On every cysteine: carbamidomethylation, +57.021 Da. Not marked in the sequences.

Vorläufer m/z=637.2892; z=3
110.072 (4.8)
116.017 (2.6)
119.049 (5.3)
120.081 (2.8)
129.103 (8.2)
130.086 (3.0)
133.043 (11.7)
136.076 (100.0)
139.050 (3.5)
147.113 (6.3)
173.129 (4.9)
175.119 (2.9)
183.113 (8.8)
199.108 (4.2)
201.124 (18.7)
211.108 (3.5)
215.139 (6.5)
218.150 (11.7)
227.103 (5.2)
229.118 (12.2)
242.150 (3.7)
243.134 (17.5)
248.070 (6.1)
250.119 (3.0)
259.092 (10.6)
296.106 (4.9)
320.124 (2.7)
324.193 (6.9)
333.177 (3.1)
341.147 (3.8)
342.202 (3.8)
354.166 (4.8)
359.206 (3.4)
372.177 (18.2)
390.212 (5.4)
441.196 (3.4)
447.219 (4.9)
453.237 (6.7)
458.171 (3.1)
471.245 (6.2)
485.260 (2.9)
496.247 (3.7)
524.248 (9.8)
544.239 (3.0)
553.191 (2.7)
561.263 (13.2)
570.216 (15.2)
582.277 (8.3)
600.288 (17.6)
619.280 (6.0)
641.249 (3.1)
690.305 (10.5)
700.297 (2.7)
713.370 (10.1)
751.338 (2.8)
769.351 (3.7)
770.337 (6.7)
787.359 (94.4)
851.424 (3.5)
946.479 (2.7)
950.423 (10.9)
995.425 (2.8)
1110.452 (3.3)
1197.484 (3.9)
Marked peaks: 147.11 y1, 218.15 y2, 333.18 y3, 447.22 y4, 561.26 y5, 690.31 y6, 787.36 y7, 950.42 y8, 1110.45 y9, 1197.48 y10, 229.12 b2, 342.20 b3, 471.25 b4, 600.29 b5, 713.37 b6, 129.10 y1-18, 130.09 y1-17, 544.24 y5-17, 769.35 y7-18, 770.34 y7-17, 211.11 b2-18, 324.19 b3-18, 453.24 b4-18, 582.28 b5-18, 201.12 a2, 199.11 int. PE-28, 215.14 int. LE-28, 227.10 int. PE, 243.13 int. LE, 248.07 int. SC, 259.09 int. EE, 341.15 int. PEN, 354.17 int. LEE-18, 372.18 int. LEE, 485.26 int. LEEI, 570.22 int. PENND, 641.25 int. PENNDA, 133.04 imm C(cam), 136.08 imm Y
Shortlist:
1. EVLEEISCYPENNDAK | 0.99
Modifications: only the fixed ones | Calculated monoisotopic mass: 1908.8411 Da | Precursor mass error: +2.4 ppm | Matched intensity: 83% | From protein: Peripheral plasma membrane protein CASK (CASK, O14936) | Location: 411-426 | Organism: Homo sapiens | Neutral mass: 1908.846 Da | Order taken from the database: E1-V2

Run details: The sample analysed here came from Homo sapiens. Conditions of this sample: strain: HEK293T; material: cells; method: Q Exactive, data-dependent MS/MS. Peptides were produced with trypsin as the protease. Spectra were acquired by HCD fragmentation.